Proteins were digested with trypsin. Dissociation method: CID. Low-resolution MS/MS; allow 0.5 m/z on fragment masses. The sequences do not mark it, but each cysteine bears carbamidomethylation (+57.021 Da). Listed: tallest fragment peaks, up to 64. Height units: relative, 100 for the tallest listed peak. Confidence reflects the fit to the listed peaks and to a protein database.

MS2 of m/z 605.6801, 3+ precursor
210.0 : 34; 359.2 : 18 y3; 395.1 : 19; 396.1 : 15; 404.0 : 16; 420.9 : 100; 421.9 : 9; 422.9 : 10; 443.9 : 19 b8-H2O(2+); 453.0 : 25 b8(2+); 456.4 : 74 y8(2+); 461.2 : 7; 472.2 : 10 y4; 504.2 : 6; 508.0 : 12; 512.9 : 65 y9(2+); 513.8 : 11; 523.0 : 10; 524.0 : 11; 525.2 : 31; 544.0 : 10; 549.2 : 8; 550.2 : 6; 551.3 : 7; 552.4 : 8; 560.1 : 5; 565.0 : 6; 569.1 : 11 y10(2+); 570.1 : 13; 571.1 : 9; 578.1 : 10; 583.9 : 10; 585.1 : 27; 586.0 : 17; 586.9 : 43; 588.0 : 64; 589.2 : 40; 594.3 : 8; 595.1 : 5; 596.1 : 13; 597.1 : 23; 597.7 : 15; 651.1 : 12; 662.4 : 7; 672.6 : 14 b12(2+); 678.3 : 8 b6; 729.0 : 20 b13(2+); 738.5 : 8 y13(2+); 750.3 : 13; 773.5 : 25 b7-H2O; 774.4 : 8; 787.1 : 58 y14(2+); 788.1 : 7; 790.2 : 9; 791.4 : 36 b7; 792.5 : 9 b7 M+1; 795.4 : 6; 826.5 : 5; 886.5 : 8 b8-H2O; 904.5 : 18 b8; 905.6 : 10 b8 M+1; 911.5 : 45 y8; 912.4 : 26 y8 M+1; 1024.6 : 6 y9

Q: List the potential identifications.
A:
1) EIPPQLILPDNILPDK, secure, 99%

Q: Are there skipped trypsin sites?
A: The peptide contains none.

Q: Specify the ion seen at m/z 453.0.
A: Assignment for m/z 453.0: b8(2+), i.e. the first 8 residues (EIPPQLIL), charge 2+.